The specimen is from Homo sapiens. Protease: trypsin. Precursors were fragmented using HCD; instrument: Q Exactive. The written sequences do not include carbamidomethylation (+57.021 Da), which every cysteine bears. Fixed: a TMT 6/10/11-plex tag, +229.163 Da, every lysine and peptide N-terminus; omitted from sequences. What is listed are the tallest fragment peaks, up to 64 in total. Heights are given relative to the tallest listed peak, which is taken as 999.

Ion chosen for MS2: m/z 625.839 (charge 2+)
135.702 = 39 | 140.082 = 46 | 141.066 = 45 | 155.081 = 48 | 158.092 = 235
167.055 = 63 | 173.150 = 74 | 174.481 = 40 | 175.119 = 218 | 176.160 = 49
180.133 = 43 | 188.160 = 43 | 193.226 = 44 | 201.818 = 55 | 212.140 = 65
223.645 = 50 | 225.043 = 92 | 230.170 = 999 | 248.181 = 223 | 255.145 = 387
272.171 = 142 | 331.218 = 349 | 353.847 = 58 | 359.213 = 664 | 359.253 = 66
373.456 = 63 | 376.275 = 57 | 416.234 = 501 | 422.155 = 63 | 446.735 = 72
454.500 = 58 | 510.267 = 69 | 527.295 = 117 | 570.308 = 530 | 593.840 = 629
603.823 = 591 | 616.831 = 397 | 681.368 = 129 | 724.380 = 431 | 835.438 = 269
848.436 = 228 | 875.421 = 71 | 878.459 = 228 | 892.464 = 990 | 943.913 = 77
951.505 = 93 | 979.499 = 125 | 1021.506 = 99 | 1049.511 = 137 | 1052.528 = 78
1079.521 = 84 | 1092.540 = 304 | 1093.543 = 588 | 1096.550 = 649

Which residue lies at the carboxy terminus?
Arginine, symbol R.

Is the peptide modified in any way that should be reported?
No modification to report.

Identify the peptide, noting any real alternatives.
1. EGPGPGPGTPR	secure, 99%

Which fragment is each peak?
230.170 (whole tag) | 892.464 (y10) | 359.213 (b1) | 570.308 (b4) | 416.234 (b2) | 724.380 (b6) | 616.831 (parent-18(2+)) | 255.145 (y2-17) | 331.218 (a1) | 835.438 (y9) | 158.092 (y1-17) | 878.459 (b8) | 175.119 (y1) | 272.171 (y2) | 681.368 (y7) | 979.499 (b9) | 527.295 (y5) | 951.505 (a9) | 446.735 (y10(2+)) | 510.267 (y5-17) | 155.081 (int. GP)

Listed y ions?
y1, y2, y5, y7, y9 and y10.